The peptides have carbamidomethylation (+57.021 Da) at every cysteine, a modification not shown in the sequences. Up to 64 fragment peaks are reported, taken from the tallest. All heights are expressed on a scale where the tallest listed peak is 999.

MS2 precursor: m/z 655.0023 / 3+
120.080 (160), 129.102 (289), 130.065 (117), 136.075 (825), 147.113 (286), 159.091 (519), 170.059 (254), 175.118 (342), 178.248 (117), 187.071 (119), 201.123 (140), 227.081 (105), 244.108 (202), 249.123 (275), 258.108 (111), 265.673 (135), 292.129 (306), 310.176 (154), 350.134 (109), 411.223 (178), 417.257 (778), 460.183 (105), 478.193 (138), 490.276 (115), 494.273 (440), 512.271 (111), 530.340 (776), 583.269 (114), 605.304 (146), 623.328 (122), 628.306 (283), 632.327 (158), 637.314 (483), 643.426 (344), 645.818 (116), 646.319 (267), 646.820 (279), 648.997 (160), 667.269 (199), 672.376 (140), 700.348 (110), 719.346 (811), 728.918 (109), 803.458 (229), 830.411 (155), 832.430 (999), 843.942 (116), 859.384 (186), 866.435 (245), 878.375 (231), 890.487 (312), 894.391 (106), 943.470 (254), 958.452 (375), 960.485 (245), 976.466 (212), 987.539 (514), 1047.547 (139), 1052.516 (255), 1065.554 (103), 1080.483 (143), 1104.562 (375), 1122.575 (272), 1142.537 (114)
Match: EFDDLKEVPSCLIGGKR (confidence 0.99)
Modified residues: only the fixed ones; Formula: C85H139N23O28S; Calculated mass: 1961.9881 Da; Precursor mass error: -1.5 ppm; Matched intensity: 34%; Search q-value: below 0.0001; Precursor neutral mass: 1961.985 Da; Order taken from the database: E1-F2, K6-V8, G14-K16
Peak labels: 120.080 is imm. F, 175.118 is y1, 249.123 is a2, 265.673 is y5^2, 417.257 is y4, 494.273 is y9^2, 530.340 is y5, 643.426 is y6, 648.997 is parent-H2O^3, 672.376 is y12^2, 728.918 is y13^2, 803.458 is y7, 843.942 is y15^2, 859.384 is b7-H2O, 890.487 is y8, 958.452 is b8-H2O, 976.466 is b8, 987.539 is y9, 1142.537 is b10-H2O

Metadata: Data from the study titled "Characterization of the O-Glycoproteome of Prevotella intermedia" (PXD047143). Organism(s): Prevotella intermedia ATCC 25611 = DSM 20706. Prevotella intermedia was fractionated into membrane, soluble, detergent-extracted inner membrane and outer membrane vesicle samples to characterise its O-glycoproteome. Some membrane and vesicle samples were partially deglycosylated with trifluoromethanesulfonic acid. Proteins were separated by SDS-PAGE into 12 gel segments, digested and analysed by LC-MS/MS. Proteolytic enzyme: trypsin. Acquisition instrument: Orbitrap Fusion Lumos.